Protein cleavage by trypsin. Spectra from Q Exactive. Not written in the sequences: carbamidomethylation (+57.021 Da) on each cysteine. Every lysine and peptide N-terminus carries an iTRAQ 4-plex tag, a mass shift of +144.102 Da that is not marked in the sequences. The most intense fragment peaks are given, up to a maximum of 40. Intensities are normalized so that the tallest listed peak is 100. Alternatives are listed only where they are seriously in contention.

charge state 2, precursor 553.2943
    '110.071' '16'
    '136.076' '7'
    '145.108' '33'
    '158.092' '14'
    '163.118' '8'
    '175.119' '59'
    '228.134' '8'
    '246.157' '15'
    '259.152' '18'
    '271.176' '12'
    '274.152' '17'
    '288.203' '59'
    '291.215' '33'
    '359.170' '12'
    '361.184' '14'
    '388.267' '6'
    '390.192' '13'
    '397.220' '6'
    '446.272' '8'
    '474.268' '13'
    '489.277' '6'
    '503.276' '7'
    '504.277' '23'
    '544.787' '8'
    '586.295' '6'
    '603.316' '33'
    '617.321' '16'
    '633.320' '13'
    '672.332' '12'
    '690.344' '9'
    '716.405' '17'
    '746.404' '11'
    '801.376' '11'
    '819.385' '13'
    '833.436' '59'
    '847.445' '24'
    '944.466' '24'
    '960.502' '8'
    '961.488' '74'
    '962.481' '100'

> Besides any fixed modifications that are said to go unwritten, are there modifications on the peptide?
None to report.

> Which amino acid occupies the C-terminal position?
Arginine, i.e. R.

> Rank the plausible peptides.
NMININSR (90%)

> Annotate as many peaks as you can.
145.108  whole tag
158.092  y1-NH3
175.119  y1
259.152  b1
359.170  y3-NH3
390.192  b2
489.277  y4
503.276  b3
544.787  p-NH3++
586.295  y5-NH3
603.316  y5
617.321  b4
716.405  y6
847.445  y7

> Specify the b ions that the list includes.
b1, b2, b3 and b4.

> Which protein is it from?
Arginine--tRNA ligase, cytoplasmic (Rars1, Q9D0I9), residues 72 to 79.

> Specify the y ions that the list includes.
y1, y4, y5, y6 and y7.